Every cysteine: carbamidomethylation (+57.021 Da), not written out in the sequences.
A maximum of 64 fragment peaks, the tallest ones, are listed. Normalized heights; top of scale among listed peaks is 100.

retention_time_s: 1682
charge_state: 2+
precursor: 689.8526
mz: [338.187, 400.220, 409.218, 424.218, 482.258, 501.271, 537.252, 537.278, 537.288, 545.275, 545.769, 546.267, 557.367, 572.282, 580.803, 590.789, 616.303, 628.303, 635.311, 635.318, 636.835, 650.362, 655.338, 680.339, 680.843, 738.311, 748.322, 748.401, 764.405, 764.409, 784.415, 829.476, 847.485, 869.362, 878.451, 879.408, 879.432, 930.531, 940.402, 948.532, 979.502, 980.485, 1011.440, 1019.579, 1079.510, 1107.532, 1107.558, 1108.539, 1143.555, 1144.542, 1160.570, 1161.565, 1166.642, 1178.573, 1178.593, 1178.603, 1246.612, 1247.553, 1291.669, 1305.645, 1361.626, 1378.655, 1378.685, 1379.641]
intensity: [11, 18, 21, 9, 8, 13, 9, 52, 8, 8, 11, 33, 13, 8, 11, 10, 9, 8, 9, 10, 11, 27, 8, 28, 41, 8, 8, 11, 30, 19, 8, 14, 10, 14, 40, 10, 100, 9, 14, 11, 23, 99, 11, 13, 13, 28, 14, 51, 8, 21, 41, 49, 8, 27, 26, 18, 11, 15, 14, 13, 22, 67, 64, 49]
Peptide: SLAQTNNIQAYR [secure, 99%]
Calculated mass: 1377.7001 Da | Explained intensity: 32% | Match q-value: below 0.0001 | Neutral mass: 1377.691 Da
What each peak is:
  338.187 y2
  400.220 b4
  409.218 y3
  501.271 b5
  537.278 y4
  545.275 y9-H2O 2+
  545.769 y9-NH3 2+
  580.803 y10-H2O 2+
  650.362 y5
  680.843 p-H2O 2+
  764.405 y6
  878.451 y7
  979.502 y8
  1107.558 y9
  1160.570 y10-H2O
  1161.565 y10-NH3
  1178.593 y10
  1291.669 y11

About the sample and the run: The analysed material came from Chryseobacterium nematophagum. Experimental condition: material: culture supernatant (secreted proteins); genotype: wild type; time: overnight culture; extract: TCA precipitation. Enzymatic digestion was performed using trypsin. Mass spectrometer used: timsTOF HT.